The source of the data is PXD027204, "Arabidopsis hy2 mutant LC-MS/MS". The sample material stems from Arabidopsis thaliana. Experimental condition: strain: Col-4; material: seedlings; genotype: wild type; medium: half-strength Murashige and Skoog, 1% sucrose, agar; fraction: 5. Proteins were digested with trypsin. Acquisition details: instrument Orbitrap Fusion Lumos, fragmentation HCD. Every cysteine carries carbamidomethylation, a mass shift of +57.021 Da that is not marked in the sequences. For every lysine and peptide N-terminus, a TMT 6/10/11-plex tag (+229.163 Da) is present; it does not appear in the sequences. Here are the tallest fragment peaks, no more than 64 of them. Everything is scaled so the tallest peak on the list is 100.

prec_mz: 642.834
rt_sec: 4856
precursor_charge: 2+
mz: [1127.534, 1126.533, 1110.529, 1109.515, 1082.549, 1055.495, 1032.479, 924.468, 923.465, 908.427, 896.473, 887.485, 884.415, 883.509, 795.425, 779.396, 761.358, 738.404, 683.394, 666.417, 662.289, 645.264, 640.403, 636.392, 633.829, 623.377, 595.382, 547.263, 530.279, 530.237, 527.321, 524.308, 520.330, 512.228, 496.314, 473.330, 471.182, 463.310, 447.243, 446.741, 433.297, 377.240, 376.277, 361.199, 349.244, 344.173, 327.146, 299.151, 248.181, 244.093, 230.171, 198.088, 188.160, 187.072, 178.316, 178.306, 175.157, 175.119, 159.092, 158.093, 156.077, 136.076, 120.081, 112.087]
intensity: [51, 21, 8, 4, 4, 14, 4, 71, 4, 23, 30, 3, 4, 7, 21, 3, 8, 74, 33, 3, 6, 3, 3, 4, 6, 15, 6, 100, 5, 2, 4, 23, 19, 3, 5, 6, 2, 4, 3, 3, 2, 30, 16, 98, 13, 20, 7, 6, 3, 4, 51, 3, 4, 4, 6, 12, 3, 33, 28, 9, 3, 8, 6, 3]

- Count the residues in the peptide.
  8 residues.

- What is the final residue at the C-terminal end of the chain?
  R = arginine.

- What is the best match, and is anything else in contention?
  FFVDGEWR
Conf.: 0.99
Lower-ranked matches: none in contention

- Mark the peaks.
  112.087 = Imm-R-NH3, 120.081 = Imm-F, 158.093 = y1-NH3, 159.092 = Imm-W, 175.119 = y1, 187.072 = int(GE), 230.171 = intact tag, 344.173 = y2-NH3, 349.244 = a1, 361.199 = y2, 377.240 = b1, 496.314 = a2, 524.308 = b2, 530.237 = y4-NH3, 547.263 = y4, 595.382 = a3, 623.377 = b3, 633.829 = parent-H2O 2+, 645.264 = y5-NH3, 662.289 = y5, 738.404 = b4, 761.358 = y6, 795.425 = b5, 896.473 = a6, 908.427 = y7, 924.468 = b6